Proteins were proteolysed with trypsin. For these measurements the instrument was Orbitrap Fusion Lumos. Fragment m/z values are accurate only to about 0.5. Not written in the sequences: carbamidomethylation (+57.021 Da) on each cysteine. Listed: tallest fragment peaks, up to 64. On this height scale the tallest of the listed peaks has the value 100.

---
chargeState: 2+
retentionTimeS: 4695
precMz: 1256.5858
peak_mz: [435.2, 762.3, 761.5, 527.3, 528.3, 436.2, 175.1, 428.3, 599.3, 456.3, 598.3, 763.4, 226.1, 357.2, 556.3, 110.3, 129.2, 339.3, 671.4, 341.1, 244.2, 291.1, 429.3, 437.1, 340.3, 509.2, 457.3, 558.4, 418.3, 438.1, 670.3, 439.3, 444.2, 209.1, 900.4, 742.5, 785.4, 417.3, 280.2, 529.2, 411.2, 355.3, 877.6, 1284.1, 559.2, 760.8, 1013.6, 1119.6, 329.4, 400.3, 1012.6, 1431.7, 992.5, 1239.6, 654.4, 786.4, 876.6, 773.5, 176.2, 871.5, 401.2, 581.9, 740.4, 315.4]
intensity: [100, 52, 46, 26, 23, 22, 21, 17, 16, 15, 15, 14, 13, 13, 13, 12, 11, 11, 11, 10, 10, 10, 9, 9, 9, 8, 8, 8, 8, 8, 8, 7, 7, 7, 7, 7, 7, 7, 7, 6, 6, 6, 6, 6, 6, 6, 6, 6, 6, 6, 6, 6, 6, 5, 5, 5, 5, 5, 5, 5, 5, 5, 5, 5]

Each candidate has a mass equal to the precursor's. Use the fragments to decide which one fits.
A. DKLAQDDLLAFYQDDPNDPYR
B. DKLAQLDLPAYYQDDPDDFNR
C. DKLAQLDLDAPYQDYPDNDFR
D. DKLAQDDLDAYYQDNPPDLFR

Option A. Matched b and y ions by option: 12 for A, 9 for B, 8 for C and 8 for D.

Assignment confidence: very strong, 99%
Peak assignments:
175.1,y1
435.2,y3
761.5,y6
1119.6,y9
244.2,b2
357.2,b3
428.3,b4
556.3,b5
671.4,b6
786.4,b7
1012.6,b9
417.3,y3-H2O
418.3,y3-NH3
226.1,b2-H2O
339.3,b3-H2O
411.2,b4-NH3
654.4,b6-NH3
329.4,a3
400.3,a4
871.5,a8
436.2,y3 isotope